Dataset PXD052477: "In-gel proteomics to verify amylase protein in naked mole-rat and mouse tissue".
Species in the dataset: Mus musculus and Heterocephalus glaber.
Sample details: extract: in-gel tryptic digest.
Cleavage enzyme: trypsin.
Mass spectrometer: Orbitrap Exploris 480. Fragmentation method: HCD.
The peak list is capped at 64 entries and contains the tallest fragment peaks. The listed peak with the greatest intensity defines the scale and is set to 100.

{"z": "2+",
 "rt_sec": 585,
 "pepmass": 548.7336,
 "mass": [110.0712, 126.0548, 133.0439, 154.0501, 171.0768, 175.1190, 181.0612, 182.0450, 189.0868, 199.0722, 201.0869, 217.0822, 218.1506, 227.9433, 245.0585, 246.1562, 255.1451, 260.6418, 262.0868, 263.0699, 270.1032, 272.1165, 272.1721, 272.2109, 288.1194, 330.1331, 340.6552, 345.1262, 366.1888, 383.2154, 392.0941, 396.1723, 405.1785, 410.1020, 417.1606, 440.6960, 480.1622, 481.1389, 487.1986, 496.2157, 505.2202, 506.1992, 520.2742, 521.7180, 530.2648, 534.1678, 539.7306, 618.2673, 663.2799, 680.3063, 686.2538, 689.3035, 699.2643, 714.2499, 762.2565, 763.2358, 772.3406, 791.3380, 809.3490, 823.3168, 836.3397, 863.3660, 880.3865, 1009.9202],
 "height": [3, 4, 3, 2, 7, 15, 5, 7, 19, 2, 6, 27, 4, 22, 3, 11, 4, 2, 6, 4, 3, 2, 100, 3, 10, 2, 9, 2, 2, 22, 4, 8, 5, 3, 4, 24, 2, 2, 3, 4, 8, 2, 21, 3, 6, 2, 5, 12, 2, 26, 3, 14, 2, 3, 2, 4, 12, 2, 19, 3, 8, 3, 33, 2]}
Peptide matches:
1. SEAEC(+57.02)HHAR | 0.99
Modifications: carbamidomethylation on C5 | Formula: C42H65N17O16S | Theoretical neutral mass: 1095.4516 Da | Precursor mass error: +1.0 ppm | Bond coverage: 8 of 8 | Protein: PHD finger protein 24 (Phf24, Q80TL4) | Neutral mass: 1095.453 Da | Peptide ends: one end was not made by the enzyme | Stretches of unproven order: none
Peak labels: 880.3865: y7, 217.0822: b2, 680.3063: y5, 440.6960: y7^2+, 383.2154: y3, 520.2742: y4, 809.3490: y6, 189.0868: a2, 175.1190: y1, 246.1562: y2, 288.1194: b3, 340.6552: y5^2+, 396.1723: y6-H2O^2+, 505.2202: y8^2+, 201.0869: int(EA), 405.1785: y6^2+, 539.7306: precursor-H2O^2+, 496.2157: y8-H2O^2+, 417.1606: b4, 686.2538: a6, 110.0712: imm H, 714.2499: b6, 863.3660: y7-NH3, 133.0439: imm C(cam), 260.6418: y4^2+, 366.1888: y3-NH3, 663.2799: y5-NH3, 791.3380: y6-H2O, 199.0722: b2-H2O